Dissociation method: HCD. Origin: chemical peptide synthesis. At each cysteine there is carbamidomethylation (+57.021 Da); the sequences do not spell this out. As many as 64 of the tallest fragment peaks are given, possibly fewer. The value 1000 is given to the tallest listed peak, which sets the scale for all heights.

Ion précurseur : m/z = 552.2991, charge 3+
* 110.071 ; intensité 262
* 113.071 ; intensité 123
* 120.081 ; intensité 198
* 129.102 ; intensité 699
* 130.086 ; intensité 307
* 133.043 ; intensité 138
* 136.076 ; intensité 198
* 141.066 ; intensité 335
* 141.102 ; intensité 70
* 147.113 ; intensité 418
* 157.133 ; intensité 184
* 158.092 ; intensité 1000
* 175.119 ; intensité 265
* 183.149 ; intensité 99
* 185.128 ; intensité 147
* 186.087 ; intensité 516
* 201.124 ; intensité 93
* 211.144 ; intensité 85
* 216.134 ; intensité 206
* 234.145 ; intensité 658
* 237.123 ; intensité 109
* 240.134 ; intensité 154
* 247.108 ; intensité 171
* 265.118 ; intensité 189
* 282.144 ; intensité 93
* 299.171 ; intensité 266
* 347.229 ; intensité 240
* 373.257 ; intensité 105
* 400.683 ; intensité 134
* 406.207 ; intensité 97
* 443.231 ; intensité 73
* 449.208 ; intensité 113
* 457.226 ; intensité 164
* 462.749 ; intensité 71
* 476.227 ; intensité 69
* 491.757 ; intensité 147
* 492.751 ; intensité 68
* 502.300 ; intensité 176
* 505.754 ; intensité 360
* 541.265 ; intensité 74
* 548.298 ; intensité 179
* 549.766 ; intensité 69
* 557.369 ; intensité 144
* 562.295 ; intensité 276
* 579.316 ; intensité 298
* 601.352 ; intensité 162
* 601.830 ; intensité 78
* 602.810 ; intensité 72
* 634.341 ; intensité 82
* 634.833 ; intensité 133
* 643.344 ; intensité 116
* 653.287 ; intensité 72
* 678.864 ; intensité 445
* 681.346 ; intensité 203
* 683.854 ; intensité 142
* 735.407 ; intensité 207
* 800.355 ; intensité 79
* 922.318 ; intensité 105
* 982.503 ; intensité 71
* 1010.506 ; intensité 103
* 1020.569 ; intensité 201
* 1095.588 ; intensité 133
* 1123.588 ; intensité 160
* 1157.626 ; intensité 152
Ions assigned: y1 +K = 147.113; y2 +S = 234.145; y3 +L = 347.229; y5 +PL = 557.369; y8 +CRF = 1020.569; y9 +H = 1157.626; y9²⁺ = 579.316; y10²⁺ +Q = 643.344; y11²⁺ +A = 678.864; y12²⁺ +L = 735.407; b2 +NA = 186.087; b3 +L = 299.171; b8²⁺ = 476.227; b9²⁺ +F = 549.766; y1-H2O = 129.102; y1-NH3 = 130.086; y2-H2O = 216.134; y10-H2O²⁺ = 634.341; y10-NH3²⁺ = 634.833; b3-NH3 = 282.144; a2 = 158.092; int AL-CO = 157.133; int PL-CO = 183.149; int AL = 185.128; int LS = 201.124; int PL = 211.144; imm. H = 110.071; imm. F = 120.081; imm. C(cam) = 133.043
Candidate: NALAQHCRFPLLSK (confidence 99%)
Formula: C73H119N23O19S
Calculated monoisotopic mass: 1653.8773 Da
Intensity explained: 60%
Bonds covered: 10 of 13